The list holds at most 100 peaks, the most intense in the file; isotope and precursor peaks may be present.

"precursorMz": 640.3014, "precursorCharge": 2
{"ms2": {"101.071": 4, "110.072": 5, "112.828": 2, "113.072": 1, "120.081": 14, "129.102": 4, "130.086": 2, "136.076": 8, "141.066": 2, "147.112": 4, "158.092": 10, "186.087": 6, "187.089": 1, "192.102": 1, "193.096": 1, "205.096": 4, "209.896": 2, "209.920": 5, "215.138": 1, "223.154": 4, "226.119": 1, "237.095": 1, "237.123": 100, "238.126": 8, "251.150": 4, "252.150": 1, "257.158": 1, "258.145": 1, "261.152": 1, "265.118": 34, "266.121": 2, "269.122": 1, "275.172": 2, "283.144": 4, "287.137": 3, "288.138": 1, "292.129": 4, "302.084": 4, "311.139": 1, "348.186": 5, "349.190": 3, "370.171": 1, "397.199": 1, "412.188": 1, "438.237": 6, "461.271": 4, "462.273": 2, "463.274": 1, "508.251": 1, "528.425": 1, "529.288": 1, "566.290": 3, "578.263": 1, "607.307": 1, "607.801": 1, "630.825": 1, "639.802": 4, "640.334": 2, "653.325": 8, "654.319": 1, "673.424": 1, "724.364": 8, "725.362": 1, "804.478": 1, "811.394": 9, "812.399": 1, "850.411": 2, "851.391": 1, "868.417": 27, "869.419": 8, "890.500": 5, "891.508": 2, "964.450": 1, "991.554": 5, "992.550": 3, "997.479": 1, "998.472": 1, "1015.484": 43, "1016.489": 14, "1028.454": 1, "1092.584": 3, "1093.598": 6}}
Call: TYFGSASQYQK (confidence 99%)
Explained intensity: 74%; Bond coverage: 9 of 10; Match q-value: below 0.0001; Source protein: GMP reductase (guaC, A0A3Q8CLI5); Species: Liquorilactobacillus hordei; Order not shown by the fragments: T1-Y2
Fragment matches: a2 at 237.123; y9 at 1015.484; b2 at 265.118; y8 at 868.417; y9 isotope at 1016.489; F immonium at 120.081; y7 at 811.394; Y immonium at 136.076; y6 at 724.364; y5 at 653.325; y8 isotope at 869.419; a2 isotope at 238.126; y3 at 438.237; Q immonium at 101.071; y1-H2O at 129.102; internal YF-CO at 283.144; y1 at 147.112; internal FG at 205.096; internal QY at 292.129; y4 at 566.290; b2 isotope at 266.121; y8-H2O at 850.411; y1-NH3 at 130.086; y2 at 275.172; y9-H2O at 997.479; internal YF at 311.139; y7 isotope at 812.399; y7-H2O^2+ at 397.199; y9^2+ at 508.251; b3 at 412.188; y6 isotope at 725.362; y8-NH3 at 851.391; y2-NH3 at 258.145
Likely interfering peptide: NATTSEIVISNK, charge 2, m/z 638.84; its peaks: b2 at 186.087; b3 at 287.137; y3 at 348.186; y4 at 461.271; y6 at 673.424

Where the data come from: Sample details: organism: Liquorilactobacillus hordei; strain: TMW 1.1822; material: whole culture cells; treatment: none (single culture); time: 10 hour; medium: water kefir medium. The digestion used trypsin. Note that the data were acquired on Q Exactive HF with HCD fragmentation.